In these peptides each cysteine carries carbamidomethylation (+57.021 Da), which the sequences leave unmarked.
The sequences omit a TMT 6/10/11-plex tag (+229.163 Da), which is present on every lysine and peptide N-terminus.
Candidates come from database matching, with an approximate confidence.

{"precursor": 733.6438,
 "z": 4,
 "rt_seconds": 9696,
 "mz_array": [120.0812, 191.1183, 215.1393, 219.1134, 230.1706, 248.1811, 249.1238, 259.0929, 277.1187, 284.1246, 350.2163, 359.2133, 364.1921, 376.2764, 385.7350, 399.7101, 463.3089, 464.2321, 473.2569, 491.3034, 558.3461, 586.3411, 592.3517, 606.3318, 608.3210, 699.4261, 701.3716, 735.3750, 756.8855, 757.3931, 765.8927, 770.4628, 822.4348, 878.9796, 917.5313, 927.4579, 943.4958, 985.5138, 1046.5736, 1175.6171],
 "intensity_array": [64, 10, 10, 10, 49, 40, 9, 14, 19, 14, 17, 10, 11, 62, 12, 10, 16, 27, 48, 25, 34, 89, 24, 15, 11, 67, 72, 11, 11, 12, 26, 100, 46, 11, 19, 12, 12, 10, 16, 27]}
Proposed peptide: ENIIAFEEIIEPYRLHEDDK (prob. 0.99)
Calculated mass: 2930.5431 Da; Intensity explained: 82%; Bonds covered: 16 of 19; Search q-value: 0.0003; Source protein: Solute carrier family 12 member 2 (SLC12A2, P55011); Residues: 1099-1118; Residues the ladder does not order: P12-R14, L15-H16
Interpreted peaks: imm F at 120.08, int. AF-CO at 191.12, int. AF at 219.11, tag ion at 230.17, int. FE-CO at 249.12, int. EE at 259.09, int. FE at 277.12, b1 at 359.21, y1 at 376.28, b2 at 473.26, y2 at 491.30, a3 at 558.35, b3 at 586.34, y3 at 606.33, b4 at 699.43, y9(2+) at 701.37, y4 at 735.38, y10-H2O(2+) at 756.89, y10-H2O(2+) iso1 at 757.39, y10(2+) at 765.89, b5 at 770.46, y11(2+) at 822.43, y12(2+) at 878.98, b6 at 917.53, y13(2+) at 943.50, y6 at 985.51, b7 at 1046.57, b8 at 1175.62

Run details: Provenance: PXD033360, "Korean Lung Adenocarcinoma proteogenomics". Organism: Homo sapiens. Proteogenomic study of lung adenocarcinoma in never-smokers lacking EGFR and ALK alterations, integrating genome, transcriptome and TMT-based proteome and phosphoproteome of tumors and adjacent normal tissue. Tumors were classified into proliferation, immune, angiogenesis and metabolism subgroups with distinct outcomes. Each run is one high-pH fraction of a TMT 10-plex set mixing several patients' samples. Conditions of this sample: material: lung tissue; clinical group: never-smoker lung adenocarcinoma without EGFR or ALK alteration; extract: tryptic peptides, high-pH reversed-phase fraction, global proteome; fraction: 6. The digest was prepared with trypsin. Acquisition: HCD on Q Exactive.